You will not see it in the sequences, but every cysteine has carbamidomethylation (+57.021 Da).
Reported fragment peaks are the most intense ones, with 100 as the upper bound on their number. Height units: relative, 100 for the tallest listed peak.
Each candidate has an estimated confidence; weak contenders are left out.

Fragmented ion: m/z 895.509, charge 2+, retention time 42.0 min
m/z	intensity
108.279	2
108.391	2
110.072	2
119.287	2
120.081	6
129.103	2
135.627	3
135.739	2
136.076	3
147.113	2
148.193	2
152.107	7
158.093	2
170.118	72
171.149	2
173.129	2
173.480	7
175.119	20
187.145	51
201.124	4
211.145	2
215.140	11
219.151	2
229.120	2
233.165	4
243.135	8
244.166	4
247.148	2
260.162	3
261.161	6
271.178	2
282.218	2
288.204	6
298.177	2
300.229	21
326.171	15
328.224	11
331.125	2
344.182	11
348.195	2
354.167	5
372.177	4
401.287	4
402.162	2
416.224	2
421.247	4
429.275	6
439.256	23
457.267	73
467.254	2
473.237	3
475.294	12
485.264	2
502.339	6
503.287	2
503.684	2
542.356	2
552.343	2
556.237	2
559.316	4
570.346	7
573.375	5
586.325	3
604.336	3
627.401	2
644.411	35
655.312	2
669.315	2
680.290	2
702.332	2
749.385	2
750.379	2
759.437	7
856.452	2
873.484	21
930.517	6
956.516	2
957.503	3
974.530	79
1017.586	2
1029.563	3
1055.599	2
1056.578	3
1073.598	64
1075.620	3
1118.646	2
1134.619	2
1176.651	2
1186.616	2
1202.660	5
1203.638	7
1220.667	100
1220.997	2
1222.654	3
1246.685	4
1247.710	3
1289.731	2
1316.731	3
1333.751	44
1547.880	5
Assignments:
120.081: imm(F)
158.093: y1-NH3+
173.129: int VT-CO
175.119: y1+
201.124: int VT
215.140: a2+
233.165: int LF-CO
243.135: b2+
261.161: int LF
271.178: y2-NH3+
288.204: y2+
300.229: int K[hydroxyisobutyryl]L-CO
326.171: int EK[hydroxyisobutyryl]-H2O
328.224: int K[hydroxyisobutyryl]L
331.125: int TND
344.182: int EK[hydroxyisobutyryl]
348.195: int FVT
401.287: y3+
402.162: int TNDA
429.275: a3+
439.256: b3-H2O+
457.267: b3+
475.294: int K[hydroxyisobutyryl]LF
502.339: y4+
542.356: a4+
552.343: b4-H2O+
570.346: b4+
573.375: y5+
604.336: int EK[hydroxyisobutyryl]LF
644.411: y6+
759.437: y7+
856.452: y8-NH3+
873.484: y8+
956.516: y9-H2O+
957.503: y9-NH3+
974.530: y9+
1056.578: y10-NH3+
1073.598: y10+
1202.660: y11-H2O+
1203.638: y11-NH3+
1220.667: y11+
1316.731: y12-NH3+
1333.751: y12+
1547.880: y13+
Interpretation: LEK[hydroxyisobutyryl]LFVTNDAATILR
Posterior probability: 0.90
Modifications: hydroxyisobutyrylation on K3; Molecular formula: C81H136N20O25; Calculated mass: 1788.9985 Da; Matched intensity: 71%; Backbone bonds with an ion: 13 of 14; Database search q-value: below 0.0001; Observed mass: 1789.003 Da

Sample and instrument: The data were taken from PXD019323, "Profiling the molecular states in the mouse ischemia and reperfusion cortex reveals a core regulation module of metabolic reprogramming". The sample originates from Mus musculus. Enzyme: trypsin. Instrument: Q Exactive Plus, HCD.